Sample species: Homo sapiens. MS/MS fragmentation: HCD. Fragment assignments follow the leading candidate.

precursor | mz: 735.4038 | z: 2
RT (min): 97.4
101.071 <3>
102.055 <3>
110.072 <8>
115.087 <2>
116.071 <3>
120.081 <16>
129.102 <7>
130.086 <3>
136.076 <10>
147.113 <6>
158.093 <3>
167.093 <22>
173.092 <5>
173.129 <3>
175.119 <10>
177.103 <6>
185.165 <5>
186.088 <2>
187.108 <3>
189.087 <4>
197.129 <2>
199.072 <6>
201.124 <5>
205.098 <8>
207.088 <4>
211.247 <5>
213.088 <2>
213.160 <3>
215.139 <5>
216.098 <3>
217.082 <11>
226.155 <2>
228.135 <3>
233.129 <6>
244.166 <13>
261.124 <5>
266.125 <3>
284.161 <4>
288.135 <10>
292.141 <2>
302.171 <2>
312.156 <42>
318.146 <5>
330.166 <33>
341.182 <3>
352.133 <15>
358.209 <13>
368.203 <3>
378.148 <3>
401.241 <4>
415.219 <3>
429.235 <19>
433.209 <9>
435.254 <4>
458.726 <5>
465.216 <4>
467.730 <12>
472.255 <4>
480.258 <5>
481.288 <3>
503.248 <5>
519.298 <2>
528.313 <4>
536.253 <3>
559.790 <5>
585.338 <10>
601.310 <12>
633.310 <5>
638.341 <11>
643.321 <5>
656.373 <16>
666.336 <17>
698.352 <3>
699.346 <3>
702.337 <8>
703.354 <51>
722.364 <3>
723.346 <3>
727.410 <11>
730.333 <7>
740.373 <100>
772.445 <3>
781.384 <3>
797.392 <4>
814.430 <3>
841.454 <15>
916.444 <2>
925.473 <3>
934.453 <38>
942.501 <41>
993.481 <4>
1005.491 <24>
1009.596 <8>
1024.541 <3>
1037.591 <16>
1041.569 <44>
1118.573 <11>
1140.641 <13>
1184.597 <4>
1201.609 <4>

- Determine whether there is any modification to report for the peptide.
  No, none to report.

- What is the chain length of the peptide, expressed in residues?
  A total of 15 residues.

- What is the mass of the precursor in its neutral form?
  Result 1468.793 Da; calc: (m/z − 1.00728) × 2.

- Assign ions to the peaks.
  - y1, 147.113
- y2, 244.166
- y3, 358.209
- y6, 585.338
- y7, 656.373
- y8, 727.410
- y9, 841.454
- y11, 1041.569
- y12, 1140.641
- b2, 217.082
- b3, 330.166
- b4, 429.235
- b8, 814.430
- y1-H2O, 129.102
- y1-NH3, 130.086
- y2-H2O, 226.155
- y3-NH3, 341.182
- y11-NH3, 1024.541
- b2-H2O, 199.072
- b3-H2O, 312.156
- a2, 189.087
- a3, 302.171
- a4, 401.241
- internal AGG, 186.088
- internal GGL, 228.135

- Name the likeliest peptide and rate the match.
  1. DTLVVTNAAGGLNPK	almost certain

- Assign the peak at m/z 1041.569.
  At m/z 1041.569 the ion is y11, which denotes the last 11 residues (VTNAAGGLNPK), charge 1+.

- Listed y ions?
  y1, y2, y3, y6, y7, y8, y9, y11 and y12.